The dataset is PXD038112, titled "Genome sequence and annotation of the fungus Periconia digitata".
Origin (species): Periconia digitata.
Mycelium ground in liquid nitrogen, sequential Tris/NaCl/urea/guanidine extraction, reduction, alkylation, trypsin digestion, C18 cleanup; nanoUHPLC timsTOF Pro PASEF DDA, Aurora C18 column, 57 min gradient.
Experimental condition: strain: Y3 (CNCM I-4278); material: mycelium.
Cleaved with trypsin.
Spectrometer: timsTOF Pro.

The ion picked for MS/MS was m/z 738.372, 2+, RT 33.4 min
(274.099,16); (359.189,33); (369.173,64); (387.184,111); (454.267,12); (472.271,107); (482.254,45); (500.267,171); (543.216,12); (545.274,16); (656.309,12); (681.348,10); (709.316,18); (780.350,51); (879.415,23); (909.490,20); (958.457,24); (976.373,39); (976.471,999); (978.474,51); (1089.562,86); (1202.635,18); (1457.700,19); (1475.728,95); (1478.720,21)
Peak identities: 709.316 [y6], 780.350 [y7 +A], 879.415 [y8 +V], 976.471 [y9 +P], 1089.562 [y10 +I], 545.274 [y10^2], 1202.635 [y11 +L], 274.099 [b3 +N(+0.98)GT], 387.184 [b4 +L], 500.267 [b5 +I], 958.457 [y9-H2O], 369.173 [b4-H2O], 482.254 [b5-H2O], 359.189 [a4], 472.271 [a5], 1475.728 [parent], 543.216 [internal-PVAC(+57.02)D]
Peptide: N(+0.98)GTLIPVAC(+57.02)DISSK (prob. 75%)
Precursor neutral mass: 1474.729 Da